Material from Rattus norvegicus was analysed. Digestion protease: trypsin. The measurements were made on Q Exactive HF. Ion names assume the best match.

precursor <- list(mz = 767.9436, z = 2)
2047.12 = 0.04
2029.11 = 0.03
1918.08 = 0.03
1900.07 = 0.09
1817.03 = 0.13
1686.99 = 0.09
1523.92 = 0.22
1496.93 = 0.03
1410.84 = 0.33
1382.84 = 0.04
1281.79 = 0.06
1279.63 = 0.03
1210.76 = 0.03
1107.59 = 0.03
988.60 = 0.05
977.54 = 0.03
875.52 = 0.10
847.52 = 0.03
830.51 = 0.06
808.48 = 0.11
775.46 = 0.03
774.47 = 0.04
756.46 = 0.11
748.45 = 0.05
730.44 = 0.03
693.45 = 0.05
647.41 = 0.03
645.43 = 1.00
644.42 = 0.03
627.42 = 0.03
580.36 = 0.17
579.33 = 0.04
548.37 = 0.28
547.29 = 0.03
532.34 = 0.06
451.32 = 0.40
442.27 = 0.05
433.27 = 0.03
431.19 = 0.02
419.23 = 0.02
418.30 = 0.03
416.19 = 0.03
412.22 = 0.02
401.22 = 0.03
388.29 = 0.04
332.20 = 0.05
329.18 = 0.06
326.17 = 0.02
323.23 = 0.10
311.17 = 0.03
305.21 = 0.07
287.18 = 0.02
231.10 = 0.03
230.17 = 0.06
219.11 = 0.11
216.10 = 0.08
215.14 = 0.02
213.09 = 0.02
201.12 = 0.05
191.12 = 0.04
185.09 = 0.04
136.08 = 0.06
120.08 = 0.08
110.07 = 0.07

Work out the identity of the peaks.
F immonium 120.08, a2+ 191.12, int LS 201.12, int TE-H2O 213.09, int LT 215.14, int SQ 216.10, b2+ 219.11, int TE 231.10, cleaved tag 305.21, int LSQ-H2O 311.17, int LSQ 329.18, b3+ 332.20, b4-H2O+ 401.22, b4+ 419.23, y1+ 451.32, b5+ 547.29, y2+ 548.37, y3-H2O+ 627.42, y3+ 645.43, y4-H2O+ 756.46, y4+ 774.47, y5+ 875.52, y6+ 988.60

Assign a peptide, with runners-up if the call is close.
FALSQLTEPPK[TMTpro] (confidence 0.99)